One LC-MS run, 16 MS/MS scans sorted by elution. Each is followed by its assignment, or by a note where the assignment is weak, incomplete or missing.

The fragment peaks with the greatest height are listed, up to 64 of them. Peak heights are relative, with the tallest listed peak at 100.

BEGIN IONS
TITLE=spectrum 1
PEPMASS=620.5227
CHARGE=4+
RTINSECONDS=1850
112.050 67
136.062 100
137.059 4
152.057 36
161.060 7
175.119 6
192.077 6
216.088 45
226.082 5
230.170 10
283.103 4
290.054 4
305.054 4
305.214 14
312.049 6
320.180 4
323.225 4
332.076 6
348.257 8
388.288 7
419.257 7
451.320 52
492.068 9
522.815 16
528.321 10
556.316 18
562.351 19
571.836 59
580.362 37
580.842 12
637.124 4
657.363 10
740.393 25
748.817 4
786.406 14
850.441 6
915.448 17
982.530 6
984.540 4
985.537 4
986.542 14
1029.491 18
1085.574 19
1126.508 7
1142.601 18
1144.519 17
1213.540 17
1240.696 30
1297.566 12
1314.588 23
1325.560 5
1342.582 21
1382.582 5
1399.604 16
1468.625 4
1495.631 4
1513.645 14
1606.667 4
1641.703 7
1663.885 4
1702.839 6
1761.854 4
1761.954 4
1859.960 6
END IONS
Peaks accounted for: 451.320 (y1+ +K(tmtpro)), 580.362 (y2+ +E), 740.393 (y3+ +C(cam)), 419.257 (b2+ +(tmtpro)-GG), 556.316 (b3+ +H), 657.363 (b4+ +T), 786.406 (b5+ +E), 915.448 (b6+ +E), 1029.491 (b7+ +N), 1144.519 (b8+ +D), 562.351 (y2-H2O+), 850.441 (y4-H2O+), 320.180 (b4-H2O++), 1126.508 (b8-H2O+), 1213.540 (b9-H3PO4+), 1342.582 (b10-H3PO4+), 1399.604 (b11-H3PO4+), 1513.645 (b12-H3PO4+), 1641.703 (b13-H3PO4+), 528.321 (a3+), 305.214 (whole tag)
Peptide call: (tmtpro)-GGHTEENDS(ph)EGNQC(cam)EK(tmtpro) (99%)

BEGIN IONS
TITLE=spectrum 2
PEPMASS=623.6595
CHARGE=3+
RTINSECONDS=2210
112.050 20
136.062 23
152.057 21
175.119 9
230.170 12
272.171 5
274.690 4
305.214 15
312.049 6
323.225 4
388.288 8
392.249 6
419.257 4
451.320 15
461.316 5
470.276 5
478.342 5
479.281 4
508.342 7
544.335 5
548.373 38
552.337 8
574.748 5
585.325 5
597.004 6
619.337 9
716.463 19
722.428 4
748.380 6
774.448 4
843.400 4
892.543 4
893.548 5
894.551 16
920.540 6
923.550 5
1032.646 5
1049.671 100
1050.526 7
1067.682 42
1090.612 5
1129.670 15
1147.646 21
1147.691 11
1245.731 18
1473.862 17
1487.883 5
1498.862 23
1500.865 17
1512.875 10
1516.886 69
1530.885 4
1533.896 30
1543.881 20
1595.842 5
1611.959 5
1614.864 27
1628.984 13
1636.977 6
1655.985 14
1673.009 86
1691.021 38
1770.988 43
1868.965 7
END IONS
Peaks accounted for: 451.320 (y1+ +K(tmtpro)), 548.373 (y2+ +P), 274.690 (y2++), 716.463 (y4+ +PA), 461.316 (b1+ +(tmtpro)-R), 574.748 (y7-NH3++), 774.448 (b4-NH3+), 1868.965 (p+), 305.214 (whole tag)
Peptide call: (tmtpro)-RSRST(ph)T(ph)PAPK(tmtpro) (25%); (tmtpro)-RSRS(ph)TT(ph)PAPK(tmtpro) (20%); (tmtpro)-RS(ph)RSTT(ph)PAPK(tmtpro) (20%); (tmtpro)-RS(ph)RS(ph)TTPAPK(tmtpro) (10%)

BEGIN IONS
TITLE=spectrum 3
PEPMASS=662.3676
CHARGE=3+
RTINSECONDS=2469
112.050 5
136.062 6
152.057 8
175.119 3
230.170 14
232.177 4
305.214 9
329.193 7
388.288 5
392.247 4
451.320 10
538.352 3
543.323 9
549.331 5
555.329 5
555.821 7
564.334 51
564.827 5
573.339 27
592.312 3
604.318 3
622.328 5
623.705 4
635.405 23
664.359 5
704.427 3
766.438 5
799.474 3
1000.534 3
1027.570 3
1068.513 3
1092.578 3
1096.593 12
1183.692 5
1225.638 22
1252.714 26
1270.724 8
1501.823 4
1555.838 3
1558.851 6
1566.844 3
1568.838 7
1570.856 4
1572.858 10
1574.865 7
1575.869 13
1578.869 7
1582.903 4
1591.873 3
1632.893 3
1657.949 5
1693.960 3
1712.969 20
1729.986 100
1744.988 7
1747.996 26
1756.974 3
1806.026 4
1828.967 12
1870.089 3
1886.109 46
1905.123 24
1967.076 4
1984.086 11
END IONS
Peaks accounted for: 451.320 (y1+ +K(tmtpro)), 538.352 (y2+ +S), 635.405 (y3+ +P), 392.247 (b1+ +(tmtpro)-S), 664.359 (b4+ +TGN), 1183.692 (b6+ +SK(tmtpro)), 704.427 (y4-H3PO4+), 1252.714 (b7-H3PO4+), 305.214 (whole tag)
Peptide call: (tmtpro)-STGNSK(tmtpro)S(ph)PSK(tmtpro) (90%)

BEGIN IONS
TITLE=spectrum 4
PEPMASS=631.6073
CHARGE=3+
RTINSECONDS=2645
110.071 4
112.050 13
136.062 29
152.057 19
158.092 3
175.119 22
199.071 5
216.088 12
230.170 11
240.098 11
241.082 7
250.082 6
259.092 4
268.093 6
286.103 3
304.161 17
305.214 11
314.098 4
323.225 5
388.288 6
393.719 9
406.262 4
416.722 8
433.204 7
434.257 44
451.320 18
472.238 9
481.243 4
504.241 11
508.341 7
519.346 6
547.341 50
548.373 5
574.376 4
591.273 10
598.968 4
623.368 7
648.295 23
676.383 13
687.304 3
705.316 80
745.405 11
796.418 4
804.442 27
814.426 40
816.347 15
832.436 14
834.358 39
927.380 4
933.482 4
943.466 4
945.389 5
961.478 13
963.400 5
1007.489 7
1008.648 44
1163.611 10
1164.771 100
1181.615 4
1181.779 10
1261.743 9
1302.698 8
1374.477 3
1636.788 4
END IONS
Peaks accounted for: 175.119 (y1+ +R), 304.161 (y2+ +E), 433.204 (y3+ +E), 504.241 (y4+ +A), 591.273 (y5+ +S), 648.295 (y6+ +G), 705.316 (y7+ +G), 834.358 (y8+ +E), 963.400 (y9+ +E), 434.257 (b1+ +(tmtpro)-E), 547.341 (b2+ +L), 676.383 (b3+ +E), 158.092 (y1-NH3+), 687.304 (y7-H2O+), 816.347 (y8-H2O+), 945.389 (y9-H2O+), 745.405 (b4-H3PO4+), 832.436 (b5-H3PO4+), 961.478 (b6-H3PO4+), 406.262 (a1+), 519.346 (a2+), 241.082 (internal EE-H2O), 259.092 (internal EE), 305.214 (whole tag)
Peptide call: (tmtpro)-ELES(ph)SEEGGSAEER (60%); (tmtpro)-ELESS(ph)EEGGSAEER (40%)

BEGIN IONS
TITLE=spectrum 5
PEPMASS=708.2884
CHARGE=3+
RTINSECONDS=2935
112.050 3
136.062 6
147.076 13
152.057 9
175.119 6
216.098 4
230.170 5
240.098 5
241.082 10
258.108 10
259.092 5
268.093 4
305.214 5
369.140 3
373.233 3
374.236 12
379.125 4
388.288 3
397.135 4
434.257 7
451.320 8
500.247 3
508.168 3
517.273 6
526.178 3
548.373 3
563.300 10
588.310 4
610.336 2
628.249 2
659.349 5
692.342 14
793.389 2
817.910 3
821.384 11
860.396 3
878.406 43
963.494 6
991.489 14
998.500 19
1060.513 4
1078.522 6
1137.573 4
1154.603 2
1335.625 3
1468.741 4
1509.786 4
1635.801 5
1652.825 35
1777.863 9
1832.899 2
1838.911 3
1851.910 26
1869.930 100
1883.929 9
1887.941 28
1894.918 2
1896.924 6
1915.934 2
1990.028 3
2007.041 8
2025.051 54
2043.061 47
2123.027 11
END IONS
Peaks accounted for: 147.076 (y1+ +Q), 434.257 (b1+ +(tmtpro)-E), 563.300 (b2+ +E), 692.342 (b3+ +E), 821.384 (b4+ +E), 878.406 (b5+ +G), 991.489 (b6+ +I), 1078.522 (b7+ +S), 1335.625 (b9+ +QE), 258.108 (y2-H2O+), 259.092 (y2-NH3+), 860.396 (b5-H2O+), 1060.513 (b7-H2O+), 793.389 (a4+), 963.494 (a6+), 305.214 (whole tag)
Peptide call: (tmtpro)-EEEEGISQESS(ph)EEEQ (50%); (tmtpro)-EEEEGISQES(ph)SEEEQ (45%)

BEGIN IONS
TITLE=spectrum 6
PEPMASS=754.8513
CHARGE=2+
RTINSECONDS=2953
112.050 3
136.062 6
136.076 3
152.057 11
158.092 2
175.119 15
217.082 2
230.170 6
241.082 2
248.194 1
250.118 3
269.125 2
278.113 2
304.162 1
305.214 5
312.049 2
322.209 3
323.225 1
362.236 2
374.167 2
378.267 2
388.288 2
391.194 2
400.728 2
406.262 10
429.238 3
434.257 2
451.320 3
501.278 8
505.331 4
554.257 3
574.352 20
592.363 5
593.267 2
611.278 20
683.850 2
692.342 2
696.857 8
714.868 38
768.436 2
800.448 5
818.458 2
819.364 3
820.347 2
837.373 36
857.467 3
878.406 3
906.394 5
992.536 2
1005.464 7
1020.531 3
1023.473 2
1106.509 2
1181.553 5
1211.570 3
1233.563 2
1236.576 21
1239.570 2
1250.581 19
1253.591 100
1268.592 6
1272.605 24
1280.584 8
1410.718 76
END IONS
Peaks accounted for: 175.119 (y1+ +R), 304.162 (y2+ +E), 391.194 (y3+ +S), 554.257 (y4+ +Y), 611.278 (y5+ +G), 837.373 (y7+ +PE), 406.262 (b1+ +(tmtpro)-T), 505.331 (b2+ +V), 158.092 (y1-NH3+), 374.167 (y3-NH3+), 593.267 (y5-H2O+), 819.364 (y7-H2O+), 820.347 (y7-NH3+), 906.394 (y8-H3PO4+), 1005.464 (y9-H3PO4+), 574.352 (b3-H3PO4+), 800.448 (b5-H3PO4+), 857.467 (b6-H3PO4+), 1020.531 (b7-H3PO4+), 378.267 (a1+), 136.076 (Imm-Y), 305.214 (whole tag)
Peptide call: (tmtpro)-TVS(ph)PEGYSER (99%)

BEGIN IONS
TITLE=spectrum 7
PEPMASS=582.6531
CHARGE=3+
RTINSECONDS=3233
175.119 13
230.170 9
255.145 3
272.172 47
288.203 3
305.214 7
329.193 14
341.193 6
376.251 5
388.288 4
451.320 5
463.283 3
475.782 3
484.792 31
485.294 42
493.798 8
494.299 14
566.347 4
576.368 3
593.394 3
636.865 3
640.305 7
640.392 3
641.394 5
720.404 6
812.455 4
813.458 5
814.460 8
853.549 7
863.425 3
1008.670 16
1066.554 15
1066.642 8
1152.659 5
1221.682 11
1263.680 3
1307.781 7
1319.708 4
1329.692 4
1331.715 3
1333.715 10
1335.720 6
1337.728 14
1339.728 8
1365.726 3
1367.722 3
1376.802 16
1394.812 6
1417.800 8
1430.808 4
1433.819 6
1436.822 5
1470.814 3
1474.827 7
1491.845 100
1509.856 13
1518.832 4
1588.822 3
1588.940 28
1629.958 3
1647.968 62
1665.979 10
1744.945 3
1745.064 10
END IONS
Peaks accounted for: 175.119 (y1+ +R), 272.172 (y2+ +P), 376.251 (b1+ +(tmtpro)-A), 463.283 (b2+ +S), 576.368 (b3+ +L), 1008.670 (b4+ +K(tmtpro)), 1307.781 (b7+ +PSD), 255.145 (y2-NH3+), 341.193 (y3-H3PO4+), 640.305 (y6-H3PO4+), 636.865 (y9-H3PO4++), 1376.802 (b8-H3PO4+), 305.214 (whole tag)
Peptide call: (tmtpro)-ASLK(tmtpro)PSDS(ph)PR (99%)

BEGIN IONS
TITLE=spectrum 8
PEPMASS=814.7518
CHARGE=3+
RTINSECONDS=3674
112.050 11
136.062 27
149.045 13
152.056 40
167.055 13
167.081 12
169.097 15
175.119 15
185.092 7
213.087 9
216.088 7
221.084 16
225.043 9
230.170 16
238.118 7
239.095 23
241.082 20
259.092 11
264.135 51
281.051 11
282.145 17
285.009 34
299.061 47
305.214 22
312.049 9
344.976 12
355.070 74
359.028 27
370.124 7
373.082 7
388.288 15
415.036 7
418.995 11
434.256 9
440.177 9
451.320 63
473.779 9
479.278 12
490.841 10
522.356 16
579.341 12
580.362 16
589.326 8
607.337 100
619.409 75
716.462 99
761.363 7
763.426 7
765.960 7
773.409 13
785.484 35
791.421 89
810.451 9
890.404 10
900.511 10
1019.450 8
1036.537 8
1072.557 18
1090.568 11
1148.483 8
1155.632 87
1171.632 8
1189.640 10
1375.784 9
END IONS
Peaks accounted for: 451.320 (y1+ +K(tmtpro)), 522.356 (y2+ +A), 619.409 (y3+ +P), 716.462 (y4+ +P), 479.278 (b2+ +(tmtpro)-SS), 607.337 (b3+ +Q), 791.421 (b5+ +PS), 1090.568 (b8+ +PTT), 1189.640 (b9+ +V), 785.484 (y5-H3PO4+), 900.511 (y6-H3PO4+), 1155.632 (y9-H3PO4+), 589.326 (b3-H2O+), 773.409 (b5-H2O+), 1072.557 (b8-H2O+), 1171.632 (b9-H2O+), 579.341 (a3+), 763.426 (a5+), 167.081 (internal PS-H2O), 169.097 (internal PA), 185.092 (internal PS), 264.135 (internal PSP-H2O), 282.145 (internal PSP), 305.214 (whole tag)
Peptide call: (tmtpro)-SSQPSPTTVPASDS(ph)PPAK(tmtpro) (98%)

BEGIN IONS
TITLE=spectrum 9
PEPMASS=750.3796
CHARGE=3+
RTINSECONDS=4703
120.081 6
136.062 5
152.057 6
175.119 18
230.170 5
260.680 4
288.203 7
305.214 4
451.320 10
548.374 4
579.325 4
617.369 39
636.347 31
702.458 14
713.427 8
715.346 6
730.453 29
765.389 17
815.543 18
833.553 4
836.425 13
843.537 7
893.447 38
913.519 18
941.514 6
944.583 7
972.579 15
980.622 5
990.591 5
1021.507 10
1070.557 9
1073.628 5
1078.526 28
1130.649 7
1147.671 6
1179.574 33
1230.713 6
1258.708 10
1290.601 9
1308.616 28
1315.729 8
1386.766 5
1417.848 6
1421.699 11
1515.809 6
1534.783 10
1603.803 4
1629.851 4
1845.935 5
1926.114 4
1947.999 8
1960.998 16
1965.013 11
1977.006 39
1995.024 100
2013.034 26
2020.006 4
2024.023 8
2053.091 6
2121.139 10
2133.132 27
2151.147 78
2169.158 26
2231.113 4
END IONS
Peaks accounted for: 175.119 (y1+ +R), 288.203 (y2+ +L), 579.325 (y5+ +GFS), 636.347 (y6+ +G), 765.389 (y7+ +E), 836.425 (y8+ +A), 893.447 (y9+ +G), 1021.507 (y10+ +Q), 1078.526 (y11+ +G), 1179.574 (y12+ +T), 1308.616 (y13+ +E), 1421.699 (y14+ +I), 1534.783 (y15+ +L), 715.346 (b3+ +(tmtpro)-RSS(ph)), 941.514 (b5+ +LI), 1070.557 (b6+ +E), 1290.601 (y13-H2O+), 1603.803 (y16-H3PO4+), 617.369 (b3-H3PO4+), 730.453 (b4-H3PO4+), 843.537 (b5-H3PO4+), 972.579 (b6-H3PO4+), 1073.628 (b7-H3PO4+), 1130.649 (b8-H3PO4+), 1258.708 (b9-H3PO4+), 1315.729 (b10-H3PO4+), 1386.766 (b11-H3PO4+), 1515.809 (b12-H3PO4+), 1629.851 (b14-H3PO4+), 913.519 (a5+), 120.081 (Imm-F), 305.214 (whole tag)
Peptide call: (tmtpro)-RSS(ph)LIETGQGAEGGFSLR (70%); (tmtpro)-RS(ph)SLIETGQGAEGGFSLR (25%)

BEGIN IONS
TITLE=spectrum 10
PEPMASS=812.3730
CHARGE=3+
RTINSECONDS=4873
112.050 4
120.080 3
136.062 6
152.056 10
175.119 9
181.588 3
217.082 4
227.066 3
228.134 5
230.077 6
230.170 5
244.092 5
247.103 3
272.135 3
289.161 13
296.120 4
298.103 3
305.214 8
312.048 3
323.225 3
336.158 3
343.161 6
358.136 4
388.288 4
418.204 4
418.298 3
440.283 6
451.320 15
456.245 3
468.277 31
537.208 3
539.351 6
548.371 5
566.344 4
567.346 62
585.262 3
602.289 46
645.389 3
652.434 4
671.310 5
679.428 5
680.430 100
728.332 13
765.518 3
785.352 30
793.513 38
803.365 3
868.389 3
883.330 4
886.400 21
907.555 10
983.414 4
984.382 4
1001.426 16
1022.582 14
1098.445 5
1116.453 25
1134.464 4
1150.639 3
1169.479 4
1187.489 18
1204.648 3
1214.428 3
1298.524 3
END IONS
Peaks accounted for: 175.119 (y1+ +R), 289.161 (y2+ +N), 418.204 (y3+ +E), 602.289 (y5+ +PS), 883.330 (y8+ +GGS(ph)), 984.382 (y9+ +T), 1214.428 (y11+ +DD), 468.277 (b1+ +(tmtpro)-Y), 567.346 (b2+ +V), 680.430 (b3+ +L), 793.513 (b4+ +L), 907.555 (b5+ +N), 1022.582 (b6+ +D), 1150.639 (b7+ +Q), 272.135 (y2-NH3+), 585.262 (y5-NH3+), 671.310 (y6-H3PO4+), 336.158 (y6-H3PO4++), 728.332 (y7-H3PO4+), 785.352 (y8-H3PO4+), 886.400 (y9-H3PO4+), 1001.426 (y10-H3PO4+), 1116.453 (y11-H3PO4+), 1187.489 (y12-H3PO4+), 1204.648 (b8-NH3+), 440.283 (a1+), 539.351 (a2+), 652.434 (a3+), 765.518 (a4+), 217.082 (internal DT), 228.134 (internal LN), 230.077 (internal ND), 244.092 (internal DQ), 343.161 (internal LND), 358.136 (internal NDQ), 456.245 (internal LLND), 305.214 (whole tag)
Peptide call: (tmtpro)-YVLLNDQADDTGGS(ph)PSENR (99%)

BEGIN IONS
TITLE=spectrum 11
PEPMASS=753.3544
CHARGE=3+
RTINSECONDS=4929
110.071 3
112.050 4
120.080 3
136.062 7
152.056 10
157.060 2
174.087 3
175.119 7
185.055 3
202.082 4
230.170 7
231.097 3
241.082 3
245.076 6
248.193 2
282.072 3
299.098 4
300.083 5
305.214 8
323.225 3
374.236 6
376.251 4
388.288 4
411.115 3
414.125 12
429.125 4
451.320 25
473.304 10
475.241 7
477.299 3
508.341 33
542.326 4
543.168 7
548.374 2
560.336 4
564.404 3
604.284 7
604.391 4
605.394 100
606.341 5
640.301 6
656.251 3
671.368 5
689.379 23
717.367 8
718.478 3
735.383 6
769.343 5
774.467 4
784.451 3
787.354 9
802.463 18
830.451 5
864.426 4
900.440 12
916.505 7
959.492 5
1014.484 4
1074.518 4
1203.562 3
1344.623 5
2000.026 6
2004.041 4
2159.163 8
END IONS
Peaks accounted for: 451.320 (y1+ +K(tmtpro)), 508.341 (y2+ +G), 605.394 (y3+ +P), 718.478 (y4+ +L), 787.354 (b4+), 900.440 (b5+ +I), 1014.484 (b6+ +N), 473.304 (b2-H3PO4+), 560.336 (b3-H3PO4+), 640.301 (b3-H2O+), 689.379 (b4-H3PO4+), 769.343 (b4-H2O+), 802.463 (b5-H3PO4+), 916.505 (b6-H3PO4+), 245.076 (internal DE), 305.214 (whole tag)
Peptide call: (tmtpro)-S(ph)VSEINS(ph)DDELPGK(tmtpro) (98%)

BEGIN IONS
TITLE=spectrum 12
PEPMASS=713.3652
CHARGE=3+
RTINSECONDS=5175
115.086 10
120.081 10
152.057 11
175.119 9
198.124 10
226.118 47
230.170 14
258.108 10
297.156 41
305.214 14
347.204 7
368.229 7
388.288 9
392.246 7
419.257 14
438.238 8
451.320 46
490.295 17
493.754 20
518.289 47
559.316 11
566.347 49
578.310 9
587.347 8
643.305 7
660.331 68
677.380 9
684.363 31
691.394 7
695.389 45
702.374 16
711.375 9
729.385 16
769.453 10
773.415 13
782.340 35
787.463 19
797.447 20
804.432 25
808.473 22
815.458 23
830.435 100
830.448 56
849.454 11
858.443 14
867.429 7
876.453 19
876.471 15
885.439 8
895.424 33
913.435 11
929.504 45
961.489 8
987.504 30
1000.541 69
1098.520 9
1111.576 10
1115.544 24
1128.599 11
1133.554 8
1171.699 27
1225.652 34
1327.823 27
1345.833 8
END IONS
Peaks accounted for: 175.119 (y1+ +R), 347.204 (y3+ +AT), 660.331 (y6+ +PSE), 773.415 (y7+ +L), 830.435 (y8+ +G), 929.504 (y9+ +V), 1000.541 (y10+ +A), 1128.599 (y11+ +Q), 1225.652 (y12+ +P), 392.246 (b1+ +(tmtpro)-S), 913.435 (b6+), 643.305 (y6-NH3+), 1111.576 (y11-NH3+), 518.289 (b3-H3PO4+), 702.374 (b5-H3PO4+), 782.340 (b5-H2O+), 815.458 (b6-H3PO4+), 895.424 (b6-H2O+), 885.439 (a6+), 297.156 (internal PQA), 305.214 (whole tag)
Peptide call: (tmtpro)-SGS(ph)PSLPQAVGLPSEATR (99%)

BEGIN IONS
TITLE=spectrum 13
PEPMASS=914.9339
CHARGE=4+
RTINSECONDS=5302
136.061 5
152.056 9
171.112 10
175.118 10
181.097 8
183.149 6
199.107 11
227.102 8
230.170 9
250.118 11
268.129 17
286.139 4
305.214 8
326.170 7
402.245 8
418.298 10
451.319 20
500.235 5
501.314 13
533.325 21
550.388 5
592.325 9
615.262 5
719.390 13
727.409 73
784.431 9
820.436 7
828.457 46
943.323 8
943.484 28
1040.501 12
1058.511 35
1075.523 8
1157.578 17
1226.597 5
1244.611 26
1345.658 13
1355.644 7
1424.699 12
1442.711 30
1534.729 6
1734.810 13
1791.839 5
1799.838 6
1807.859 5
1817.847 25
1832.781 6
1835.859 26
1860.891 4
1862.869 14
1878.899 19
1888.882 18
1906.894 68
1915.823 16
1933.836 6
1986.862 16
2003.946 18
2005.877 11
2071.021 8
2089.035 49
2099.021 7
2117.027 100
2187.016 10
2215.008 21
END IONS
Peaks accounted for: 175.118 (y1+ +R), 402.245 (y3+ +LN), 501.314 (y4+ +V), 727.409 (y6+ +PE), 828.457 (y7+ +T), 943.484 (y8+ +D), 1058.511 (y9+ +D), 1157.578 (y10+ +V), 1244.611 (y11+ +S), 1345.658 (y12+ +T), 1442.711 (y13+ +P), 418.298 (b1+ +(tmtpro)-L), 533.325 (b2+ +D), 719.390 (b4+ +GE), 820.436 (b5+ +T), 1832.781 (b14+), 1933.836 (b15+ +T), 2215.008 (b18+ +APL), 1040.501 (y9-H2O+), 1226.597 (y11-H2O+), 1424.699 (y13-H2O+), 1075.523 (b8-H3PO4+), 1534.729 (b12-H3PO4+), 1734.810 (b14-H3PO4+), 1835.859 (b15-H3PO4+), 1915.823 (b15-H2O+), 1906.894 (b16-H3PO4+), 1986.862 (b16-H2O+), 2003.946 (b17-H3PO4+), 2117.027 (b18-H3PO4+), 2187.016 (a18+), 171.112 (internal PT-CO), 181.097 (internal PT-H2O), 199.107 (internal PT), 227.102 (internal PE), 268.129 (internal PTS-H2O), 286.139 (internal PTS), 326.170 (internal PEV), 500.235 (internal PTSVD), 615.262 (internal PTSVDD), 305.214 (whole tag)
Peptide call: (tmtpro)-LDGETAS(ph)DSESRAETAPLPTSVDDTPEVLNR (60%); (tmtpro)-LDGETASDS(ph)ESRAETAPLPTSVDDTPEVLNR (20%); (tmtpro)-LDGETASDSES(ph)RAETAPLPTSVDDTPEVLNR (15%)

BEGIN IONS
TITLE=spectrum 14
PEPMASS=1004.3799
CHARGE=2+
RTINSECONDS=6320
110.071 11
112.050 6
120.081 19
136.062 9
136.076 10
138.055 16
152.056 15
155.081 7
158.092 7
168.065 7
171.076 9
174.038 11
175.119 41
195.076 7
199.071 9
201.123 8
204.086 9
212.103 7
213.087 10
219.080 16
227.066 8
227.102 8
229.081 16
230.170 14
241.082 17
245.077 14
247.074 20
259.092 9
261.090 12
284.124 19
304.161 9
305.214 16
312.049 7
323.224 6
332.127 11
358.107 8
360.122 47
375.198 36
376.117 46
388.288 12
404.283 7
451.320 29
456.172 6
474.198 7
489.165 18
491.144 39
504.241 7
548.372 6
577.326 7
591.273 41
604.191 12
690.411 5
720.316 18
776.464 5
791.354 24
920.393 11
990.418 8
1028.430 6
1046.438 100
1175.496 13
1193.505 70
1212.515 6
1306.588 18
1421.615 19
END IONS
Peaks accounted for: 175.119 (y1+ +R), 304.161 (y2+ +E), 375.198 (y3+ +A), 504.241 (y4+ +E), 591.273 (y5+ +S), 720.316 (y6+ +E), 791.354 (y7+ +A), 920.393 (y8+ +E), 229.081 (b2+ +(ac)-AD), 360.122 (b3+ +M), 489.165 (b4+ +E), 604.191 (b5+ +D), 158.092 (y1-NH3+), 1046.438 (y10-H3PO4+), 1193.505 (y11-H3PO4+), 1306.588 (y12-H3PO4+), 1421.615 (y13-H3PO4+), 332.127 (a3+), 219.080 (internal DM-CO), 227.066 (internal ED-H2O), 245.077 (internal ED), 247.074 (internal DM), 261.090 (internal ME), 358.107 (internal DME-H2O), 376.117 (internal DME), 491.144 (internal DMED), 120.081 (Imm-F)
Peptide call: (ac)-ADMEDLFGS(ph)EAESEAER (99%)

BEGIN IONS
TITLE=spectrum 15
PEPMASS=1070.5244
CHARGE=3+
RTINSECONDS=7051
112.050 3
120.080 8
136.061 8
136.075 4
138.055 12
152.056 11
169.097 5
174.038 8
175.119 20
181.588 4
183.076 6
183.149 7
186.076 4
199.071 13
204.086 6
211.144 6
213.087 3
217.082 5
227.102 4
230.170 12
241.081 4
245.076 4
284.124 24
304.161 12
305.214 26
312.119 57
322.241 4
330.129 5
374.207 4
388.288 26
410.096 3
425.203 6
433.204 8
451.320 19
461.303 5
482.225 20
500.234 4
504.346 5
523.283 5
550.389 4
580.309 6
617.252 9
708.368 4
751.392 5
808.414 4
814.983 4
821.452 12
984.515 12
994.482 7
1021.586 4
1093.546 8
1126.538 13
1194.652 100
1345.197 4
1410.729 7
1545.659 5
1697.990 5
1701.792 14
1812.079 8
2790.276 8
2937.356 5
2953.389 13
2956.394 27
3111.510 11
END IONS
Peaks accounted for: 175.119 (y1+ +R), 304.161 (y2+ +E), 580.309 (y4+ +YL), 708.368 (y5+ +Q), 821.452 (y6+ +L), 984.515 (y7+ +Y), 1194.652 (y9+ +PL), 1697.990 (y11+ +AK(tmtpro)), 410.096 (b3+ +(ac)-AS(ph)E), 183.076 (b2-H3PO4+), 312.119 (b3-H3PO4+), 425.203 (b4-H3PO4+), 482.225 (b5-H3PO4+), 374.207 (internal PLY), 136.075 (Imm-Y), 305.214 (whole tag)
Peptide call: (ac)-AS(ph)ELGAGDDGSSTELAK(tmtpro)PLYLQYLER (65%); (ac)-ASELGAGDDGS(ph)STELAK(tmtpro)PLYLQYLER (10%); (ac)-ASELGAGDDGSS(ph)TELAK(tmtpro)PLYLQYLER (10%); (ac)-ASELGAGDDGSST(ph)ELAK(tmtpro)PLYLQYLER (5%)

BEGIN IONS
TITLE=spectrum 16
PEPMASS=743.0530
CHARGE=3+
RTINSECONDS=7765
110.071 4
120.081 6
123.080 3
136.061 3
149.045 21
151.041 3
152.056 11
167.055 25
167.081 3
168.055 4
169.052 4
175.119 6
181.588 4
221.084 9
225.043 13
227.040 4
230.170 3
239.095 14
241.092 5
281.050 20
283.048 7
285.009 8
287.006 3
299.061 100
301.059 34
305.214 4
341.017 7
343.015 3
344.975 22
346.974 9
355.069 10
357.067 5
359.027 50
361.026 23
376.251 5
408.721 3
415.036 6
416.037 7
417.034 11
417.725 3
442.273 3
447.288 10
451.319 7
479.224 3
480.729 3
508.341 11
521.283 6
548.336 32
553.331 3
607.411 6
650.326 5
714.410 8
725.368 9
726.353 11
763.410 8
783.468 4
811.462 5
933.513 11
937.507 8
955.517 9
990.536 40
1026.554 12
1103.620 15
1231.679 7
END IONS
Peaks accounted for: 175.119 (y1+ +R), 521.283 (y4+ +QFA), 650.326 (y5+ +E), 763.410 (y6+ +L), 933.513 (y8+ +GL), 990.536 (y9+ +G), 1103.620 (y10+ +I), 1231.679 (y12+ +GA), 376.251 (b1+ +(tmtpro)-A), 447.288 (b2+ +A), 548.336 (b3+ +T), 714.410 (b5-H3PO4+), 811.462 (b6-H3PO4+), 955.517 (b8-H3PO4+), 1026.554 (b9-H3PO4+), 120.081 (Imm-F), 305.214 (whole tag)
Peptide call: (tmtpro)-AATPS(ph)PSGAIGGLLEQFAR (90%); (tmtpro)-AATPSPS(ph)GAIGGLLEQFAR (5%)

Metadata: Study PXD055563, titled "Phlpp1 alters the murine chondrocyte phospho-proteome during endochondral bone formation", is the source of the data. The sample was taken from Mus musculus. The sample: material: chondrocytes; extract: phosphopeptide enriched (Fe-NTA); fraction: 06. Digestion of the proteins employed trypsin. The instrument used was Orbitrap Fusion Lumos.